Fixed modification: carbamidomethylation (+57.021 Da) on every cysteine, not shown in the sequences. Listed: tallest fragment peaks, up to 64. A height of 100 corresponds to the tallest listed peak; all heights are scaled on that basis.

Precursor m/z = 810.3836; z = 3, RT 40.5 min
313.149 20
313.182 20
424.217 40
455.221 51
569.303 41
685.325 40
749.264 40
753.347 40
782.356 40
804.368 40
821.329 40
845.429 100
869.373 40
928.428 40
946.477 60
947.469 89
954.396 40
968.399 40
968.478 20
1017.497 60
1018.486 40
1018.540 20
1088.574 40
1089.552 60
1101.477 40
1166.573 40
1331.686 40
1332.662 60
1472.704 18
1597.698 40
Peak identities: b3 (313.182) | b4-H2O (424.217) | y4 (455.221) | b6 (685.325) | parent-H2O+++ (804.368) | y7 (845.429) | y16-H2O++ (928.428) | y8 (946.477) | b8-NH3 (968.399) | y9 (1017.497)
Interpretation: QALENENWNLEAATNYLLDHA
Conf.: highly likely, 90%
Not ruled out: none in contention
Precursor error: -0.2 ppm; Backbone bonds with an ion: 6 of 20; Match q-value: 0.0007; Precursor neutral mass: 2428.129 Da; Order taken from the database: Q1-L3, E4-E6, N7-A12, N15-L17, L18-A21

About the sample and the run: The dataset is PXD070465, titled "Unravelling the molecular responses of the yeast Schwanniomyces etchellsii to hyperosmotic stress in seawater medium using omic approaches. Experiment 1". Sample details: organism: Schwanniomyces etchellsii; strain: CECT 11406; material: yeast cells. Protein digestion was performed with trypsin. Instrument of acquisition: TripleTOF 6600+.